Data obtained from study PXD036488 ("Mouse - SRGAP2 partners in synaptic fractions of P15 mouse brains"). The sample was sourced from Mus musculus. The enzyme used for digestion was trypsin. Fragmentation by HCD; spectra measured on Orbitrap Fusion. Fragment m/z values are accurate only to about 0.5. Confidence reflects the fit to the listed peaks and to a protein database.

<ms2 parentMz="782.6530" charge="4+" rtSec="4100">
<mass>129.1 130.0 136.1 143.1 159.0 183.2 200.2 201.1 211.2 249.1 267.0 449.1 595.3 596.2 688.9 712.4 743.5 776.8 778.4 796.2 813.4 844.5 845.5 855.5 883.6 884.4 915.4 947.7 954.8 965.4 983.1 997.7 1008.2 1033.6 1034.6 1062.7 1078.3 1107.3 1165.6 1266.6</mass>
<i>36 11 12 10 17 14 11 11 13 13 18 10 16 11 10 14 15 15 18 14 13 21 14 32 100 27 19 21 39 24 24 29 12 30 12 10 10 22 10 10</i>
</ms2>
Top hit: HEEEAFTAFTAKPEDRLNSVPYPPLLR (99%)
Modified residues: none
Precursor error: +1.7 ppm
Explained intensity: 62%
Cleavages seen: 11 of 26
From protein: Small ribosomal subunit protein mS34 (Mrps34, Q9JIK9)
Position in protein: 145-171
Measured neutral mass: 3126.583 Da
Residues the ladder does not order: E3-A5, A11-K12, P13-V20, P21-Y22, P23-R27
Labelled peaks: y5 (595.3), y7 (855.5), y15²⁺ (883.6), y17²⁺ (983.1), y18²⁺ (1033.6), y19²⁺ (1107.3), y21³⁺ (796.2), y22²⁺ (1266.6), y26³⁺ (997.7), b2 (267.0), b6 (743.5), b7 (844.5), b8 (915.4), b9 (1062.7), b2-H2O (249.1), y16²⁺ or b25³⁺ (947.7), y8 or y25³⁺ (954.8), parent-H2O⁴⁺ (778.4), immonium Y (136.1), b7 iso1 (845.5)